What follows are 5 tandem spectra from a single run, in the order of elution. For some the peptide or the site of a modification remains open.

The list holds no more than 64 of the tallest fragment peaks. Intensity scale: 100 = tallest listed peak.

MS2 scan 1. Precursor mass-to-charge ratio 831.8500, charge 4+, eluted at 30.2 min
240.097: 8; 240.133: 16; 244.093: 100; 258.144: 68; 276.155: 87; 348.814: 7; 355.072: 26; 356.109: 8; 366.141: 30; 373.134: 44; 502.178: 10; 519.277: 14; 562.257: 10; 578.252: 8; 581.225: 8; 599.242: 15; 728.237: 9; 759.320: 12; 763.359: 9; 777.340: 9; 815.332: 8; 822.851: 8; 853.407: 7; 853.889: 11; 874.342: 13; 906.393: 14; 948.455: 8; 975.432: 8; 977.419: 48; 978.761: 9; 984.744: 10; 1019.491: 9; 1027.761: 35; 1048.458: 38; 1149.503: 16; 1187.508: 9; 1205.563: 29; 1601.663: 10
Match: NEEEDQKEDEEDQNEEKGEAGKEDKDEK with an M+1 precursor, about even / NEEEDQKEDEEDQN(deam)EEKGEAGKEDKDEK, less likely / NEEEDQKEDEEDQ(deam)NEEKGEAGKEDKDEK, less likely / NEEEDQ(deam)KEDEEDQNEEKGEAGKEDKDEK, less likely
Observed mass: 3323.371 Da (M+1 peak)
Peaks accounted for, taking the likeliest candidate:
240.097: 8 <none>; 240.133: 16 <none>; 244.093: 100 <b2>; 258.144: 68 <y2-18>; 276.155: 87 <y2>; 348.814: 7 <none>; 355.072: 26 <none>; 356.109: 8 <b3-17>; 366.141: 30 <none>; 373.134: 44 <b3>; 502.178: 10 <b4>; 519.277: 14 <y4>; 562.257: 10 <none>; 578.252: 8 <none>; 581.225: 8 <none>; 599.242: 15 <none>; 728.237: 9 <b6-17>; 759.320: 12 <none>; 763.359: 9 <none>; 777.340: 9 <none>; 815.332: 8 <none>; 822.851: 8 <none>; 853.407: 7 <y15^2>; 853.889: 11 <none>; 874.342: 13 <none>; 906.393: 14 <none>; 948.455: 8 <y8>; 975.432: 8 <none>; 977.419: 48 <none>; 978.761: 9 <none>; 984.744: 10 <none>; 1019.491: 9 <y9>; 1027.761: 35 <none>; 1048.458: 38 <none>; 1149.503: 16 <none>; 1187.508: 9 <none>; 1205.563: 29 <y11>; 1601.663: 10 <none>

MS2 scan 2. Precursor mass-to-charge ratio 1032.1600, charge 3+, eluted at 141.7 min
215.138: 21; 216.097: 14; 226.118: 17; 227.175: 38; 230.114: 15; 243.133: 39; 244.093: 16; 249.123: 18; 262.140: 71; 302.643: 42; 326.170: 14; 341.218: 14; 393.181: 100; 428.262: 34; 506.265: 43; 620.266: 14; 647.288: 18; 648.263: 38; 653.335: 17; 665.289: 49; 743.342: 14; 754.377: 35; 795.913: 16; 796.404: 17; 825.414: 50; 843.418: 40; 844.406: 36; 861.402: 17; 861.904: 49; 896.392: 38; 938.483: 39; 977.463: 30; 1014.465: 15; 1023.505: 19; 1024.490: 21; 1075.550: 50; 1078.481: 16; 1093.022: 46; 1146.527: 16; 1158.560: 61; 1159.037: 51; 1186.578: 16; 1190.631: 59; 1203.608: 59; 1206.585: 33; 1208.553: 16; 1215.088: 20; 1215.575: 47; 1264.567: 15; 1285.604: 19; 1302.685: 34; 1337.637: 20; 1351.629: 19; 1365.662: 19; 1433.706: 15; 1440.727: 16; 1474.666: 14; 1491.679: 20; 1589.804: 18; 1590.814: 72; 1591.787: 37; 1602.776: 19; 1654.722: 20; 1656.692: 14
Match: YSNSNVIMHETSQYHVQHLATFIMDK with an M+1 precursor, highly likely
Observed mass: 3093.458 Da (M+1 peak)
Peaks accounted for:
215.138: 21 <none>; 216.097: 14 <internal SQ>; 226.118: 17 <none>; 227.175: 38 <none>; 230.114: 15 <none>; 243.133: 39 <none>; 244.093: 16 <none>; 249.123: 18 <internal TF>; 262.140: 71 <y2>; 302.643: 42 <none>; 326.170: 14 <none>; 341.218: 14 <none>; 393.181: 100 <y3>; 428.262: 34 <none>; 506.265: 43 <y4>; 620.266: 14 <none>; 647.288: 18 <b6-18>; 648.263: 38 <b6-17>; 653.335: 17 <y5>; 665.289: 49 <b6>; 743.342: 14 <none>; 754.377: 35 <y6>; 795.913: 16 <none>; 796.404: 17 <none>; 825.414: 50 <y7>; 843.418: 40 <none>; 844.406: 36 <none>; 861.402: 17 <none>; 861.904: 49 <none>; 896.392: 38 <b15^2>; 938.483: 39 <y8>; 977.463: 30 <y25^3>; 1014.465: 15 <none>; 1023.505: 19 <none>; 1024.490: 21 <y17^2>; 1075.550: 50 <y9>; 1078.481: 16 <b18^2>; 1093.022: 46 <y18^2>; 1146.527: 16 <none>; 1158.560: 61 <y19^2>; 1159.037: 51 <none>; 1186.578: 16 <y10-17>; 1190.631: 59 <none>; 1203.608: 59 <y10>; 1206.585: 33 <y20-17^2>; 1208.553: 16 <none>; 1215.088: 20 <y20^2>; 1215.575: 47 <none>; 1264.567: 15 <none>; 1285.604: 19 <b22-18^2>; 1302.685: 34 <y11>; 1337.637: 20 <none>; 1351.629: 19 <none>; 1365.662: 19 <none>; 1433.706: 15 <none>; 1440.727: 16 <none>; 1474.666: 14 <none>; 1491.679: 20 <b13>; 1589.804: 18 <none>; 1590.814: 72 <none>; 1591.787: 37 <none>; 1602.776: 19 <none>; 1654.722: 20 <b14>; 1656.692: 14 <none>

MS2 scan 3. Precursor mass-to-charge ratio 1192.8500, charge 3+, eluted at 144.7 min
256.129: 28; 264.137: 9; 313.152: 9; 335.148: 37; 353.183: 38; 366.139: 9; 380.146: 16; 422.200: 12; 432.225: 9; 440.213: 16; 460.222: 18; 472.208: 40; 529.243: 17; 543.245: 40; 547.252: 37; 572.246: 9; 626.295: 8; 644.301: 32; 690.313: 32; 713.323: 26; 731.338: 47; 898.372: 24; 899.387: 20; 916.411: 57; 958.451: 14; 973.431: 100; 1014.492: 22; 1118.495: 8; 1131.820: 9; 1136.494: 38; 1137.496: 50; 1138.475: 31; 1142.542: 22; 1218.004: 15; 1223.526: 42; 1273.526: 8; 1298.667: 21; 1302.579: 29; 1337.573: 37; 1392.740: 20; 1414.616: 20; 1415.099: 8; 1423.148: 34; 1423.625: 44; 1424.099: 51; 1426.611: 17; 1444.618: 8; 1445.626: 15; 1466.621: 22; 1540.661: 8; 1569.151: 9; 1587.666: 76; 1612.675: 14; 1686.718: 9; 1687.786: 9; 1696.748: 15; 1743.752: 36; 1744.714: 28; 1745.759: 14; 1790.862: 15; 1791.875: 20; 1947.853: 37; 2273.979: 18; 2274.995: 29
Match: PSPASGFSPSVQC(cam)PNDGFGVYSNSYGPEFAHC(cam)R with an M+1 precursor, highly likely
Observed mass: 3575.528 Da (M+1 peak)
Peaks accounted for:
256.129: 28 <internal SPA>; 264.137: 9 <b3-18>; 313.152: 9 <internal PASG>; 335.148: 37 <y2>; 353.183: 38 <b4>; 366.139: 9 <none>; 380.146: 16 <none>; 422.200: 12 <b5-18>; 432.225: 9 <none>; 440.213: 16 <b5>; 460.222: 18 <internal PASGF>; 472.208: 40 <y3>; 529.243: 17 <none>; 543.245: 40 <y4>; 547.252: 37 <internal PASGFS>; 572.246: 9 <internal PSVQC(cam)>; 626.295: 8 <b7-18>; 644.301: 32 <b7>; 690.313: 32 <y5>; 713.323: 26 <b8-18>; 731.338: 47 <b8>; 898.372: 24 <none>; 899.387: 20 <y7-17>; 916.411: 57 <y7>; 958.451: 14 <none>; 973.431: 100 <y8>; 1014.492: 22 <b11>; 1118.495: 8 <y9-18>; 1131.820: 9 <none>; 1136.494: 38 <y9>; 1137.496: 50 <y20^2>; 1138.475: 31 <none>; 1142.542: 22 <b12>; 1218.004: 15 <none>; 1223.526: 42 <y10>; 1273.526: 8 <none>; 1298.667: 21 <none>; 1302.579: 29 <b13>; 1337.573: 37 <y11>; 1392.740: 20 <none>; 1414.616: 20 <none>; 1415.099: 8 <none>; 1423.148: 34 <none>; 1423.625: 44 <none>; 1424.099: 51 <none>; 1426.611: 17 <none>; 1444.618: 8 <none>; 1445.626: 15 <none>; 1466.621: 22 <y26^2>; 1540.661: 8 <none>; 1569.151: 9 <none>; 1587.666: 76 <y13>; 1612.675: 14 <b31-17^2>; 1686.718: 9 <y14>; 1687.786: 9 <none>; 1696.748: 15 <none>; 1743.752: 36 <y15>; 1744.714: 28 <none>; 1745.759: 14 <none>; 1790.862: 15 <none>; 1791.875: 20 <none>; 1947.853: 37 <y17>; 2273.979: 18 <y20>; 2274.995: 29 <y20 13C>

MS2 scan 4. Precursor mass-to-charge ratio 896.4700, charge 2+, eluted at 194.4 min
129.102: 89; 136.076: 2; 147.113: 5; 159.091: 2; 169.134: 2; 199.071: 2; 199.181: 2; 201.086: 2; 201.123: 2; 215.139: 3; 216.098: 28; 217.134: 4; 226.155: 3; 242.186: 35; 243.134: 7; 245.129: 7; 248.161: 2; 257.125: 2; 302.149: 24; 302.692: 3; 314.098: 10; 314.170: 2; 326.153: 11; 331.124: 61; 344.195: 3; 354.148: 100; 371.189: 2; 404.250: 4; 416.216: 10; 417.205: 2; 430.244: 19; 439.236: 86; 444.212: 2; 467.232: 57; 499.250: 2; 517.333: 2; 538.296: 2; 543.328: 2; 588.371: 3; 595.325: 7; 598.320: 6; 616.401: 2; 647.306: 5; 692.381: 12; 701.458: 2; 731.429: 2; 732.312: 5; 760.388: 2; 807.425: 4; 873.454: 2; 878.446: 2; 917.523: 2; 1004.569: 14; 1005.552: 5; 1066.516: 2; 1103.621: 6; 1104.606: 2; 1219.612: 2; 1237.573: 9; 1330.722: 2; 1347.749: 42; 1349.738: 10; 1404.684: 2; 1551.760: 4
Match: SQDIPFVSTDIINTLK with an M+1 precursor, highly likely
Observed mass: 1790.925 Da (M+1 peak)
Peaks accounted for:
129.102: 89 <y1-18>; 136.076: 2 <none>; 147.113: 5 <y1>; 159.091: 2 <none>; 169.134: 2 <none>; 199.071: 2 <b2-17>; 199.181: 2 <none>; 201.086: 2 <none>; 201.123: 2 <none>; 215.139: 3 <none>; 216.098: 28 <b2>; 217.134: 4 <none>; 226.155: 3 <none>; 242.186: 35 <y2-18>; 243.134: 7 <none>; 245.129: 7 <none>; 248.161: 2 <none>; 257.125: 2 <none>; 302.149: 24 <none>; 302.692: 3 <none>; 314.098: 10 <b3-17>; 314.170: 2 <none>; 326.153: 11 <none>; 331.124: 61 <b3>; 344.195: 3 <internal PFV>; 354.148: 100 <none>; 371.189: 2 <none>; 404.250: 4 <none>; 416.216: 10 <a4>; 417.205: 2 <none>; 430.244: 19 <none>; 439.236: 86 <none>; 444.212: 2 <b4>; 467.232: 57 <none>; 499.250: 2 <none>; 517.333: 2 <none>; 538.296: 2 <none>; 543.328: 2 <none>; 588.371: 3 <y5>; 595.325: 7 <none>; 598.320: 6 <none>; 616.401: 2 <none>; 647.306: 5 <internal PFVSTD>; 692.381: 12 <none>; 701.458: 2 <y6>; 731.429: 2 <none>; 732.312: 5 <none>; 760.388: 2 <none>; 807.425: 4 <none>; 873.454: 2 <none>; 878.446: 2 <none>; 917.523: 2 <y8>; 1004.569: 14 <y9>; 1005.552: 5 <none>; 1066.516: 2 <none>; 1103.621: 6 <y10>; 1104.606: 2 <none>; 1219.612: 2 <none>; 1237.573: 9 <none>; 1330.722: 2 <y12-17>; 1347.749: 42 <y12>; 1349.738: 10 <none>; 1404.684: 2 <none>; 1551.760: 4 <none>

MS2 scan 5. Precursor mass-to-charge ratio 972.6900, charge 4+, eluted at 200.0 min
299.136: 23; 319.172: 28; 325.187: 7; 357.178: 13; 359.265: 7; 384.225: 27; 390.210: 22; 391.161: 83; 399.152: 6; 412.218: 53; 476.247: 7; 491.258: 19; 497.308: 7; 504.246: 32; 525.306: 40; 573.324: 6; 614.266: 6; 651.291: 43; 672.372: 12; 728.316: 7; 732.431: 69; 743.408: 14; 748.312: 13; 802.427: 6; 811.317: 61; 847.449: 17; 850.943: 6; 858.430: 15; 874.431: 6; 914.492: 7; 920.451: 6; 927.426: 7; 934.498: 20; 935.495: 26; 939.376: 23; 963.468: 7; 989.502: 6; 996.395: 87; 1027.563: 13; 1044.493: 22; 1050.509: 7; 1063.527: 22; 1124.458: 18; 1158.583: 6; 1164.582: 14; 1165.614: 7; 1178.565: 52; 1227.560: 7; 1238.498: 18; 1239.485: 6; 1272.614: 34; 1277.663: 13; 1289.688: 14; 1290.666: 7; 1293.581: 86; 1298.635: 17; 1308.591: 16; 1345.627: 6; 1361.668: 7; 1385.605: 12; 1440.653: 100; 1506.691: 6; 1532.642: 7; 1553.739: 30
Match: SPNIIFADADLDYAVEQAHQ(deam)GVFFNQGQC(cam)C(cam)TAGSR, about even / SPNIIFADADLDYAVEQ(deam)AHQGVFFNQGQC(cam)C(cam)TAGSR, less likely / SPNIIFADADLDYAVEQAHQGVFFNQGQC(cam)C(cam)TAGSR with an M+1 precursor, less likely
Observed mass: 3886.731 Da
Peaks accounted for, taking the likeliest candidate:
299.136: 23 <b3>; 319.172: 28 <y3>; 325.187: 7 <internal PNI>; 357.178: 13 <internal VEQ>; 359.265: 7 <none>; 384.225: 27 <a4>; 390.210: 22 <y4>; 391.161: 83 <none>; 399.152: 6 <none>; 412.218: 53 <b4>; 476.247: 7 <none>; 491.258: 19 <y5>; 497.308: 7 <a5>; 504.246: 32 <none>; 525.306: 40 <b5>; 573.324: 6 <none>; 614.266: 6 <none>; 651.291: 43 <y6>; 672.372: 12 <b6>; 728.316: 7 <none>; 732.431: 69 <none>; 743.408: 14 <b7>; 748.312: 13 <none>; 802.427: 6 <none>; 811.317: 61 <y7>; 847.449: 17 <none>; 850.943: 6 <none>; 858.430: 15 <b8>; 874.431: 6 <none>; 914.492: 7 <none>; 920.451: 6 <none>; 927.426: 7 <none>; 934.498: 20 <none>; 935.495: 26 <none>; 939.376: 23 <y8>; 963.468: 7 <none>; 989.502: 6 <none>; 996.395: 87 <y9>; 1027.563: 13 <none>; 1044.493: 22 <b10>; 1050.509: 7 <none>; 1063.527: 22 <none>; 1124.458: 18 <y10>; 1158.583: 6 <none>; 1164.582: 14 <none>; 1165.614: 7 <none>; 1178.565: 52 <b22^2>; 1227.560: 7 <none>; 1238.498: 18 <y11>; 1239.485: 6 <none>; 1272.614: 34 <b12>; 1277.663: 13 <none>; 1289.688: 14 <none>; 1290.666: 7 <none>; 1293.581: 86 <none>; 1298.635: 17 <none>; 1308.591: 16 <y23^2>; 1345.627: 6 <none>; 1361.668: 7 <none>; 1385.605: 12 <none>; 1440.653: 100 <none>; 1506.691: 6 <b14>; 1532.642: 7 <y13>; 1553.739: 30 <none>

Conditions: The sample was obtained from Homo sapiens. Recorded for this sample: strain: OVISE; material: cultured cells; genotype: ARID1A mutant with tet-inducible wild-type ARID1A; treatment: vehicle (DMSO); time: 96 h; medium: RPMI 1640 with 10% fetal calf serum. The digest was prepared with trypsin. Fragmentation = HCD.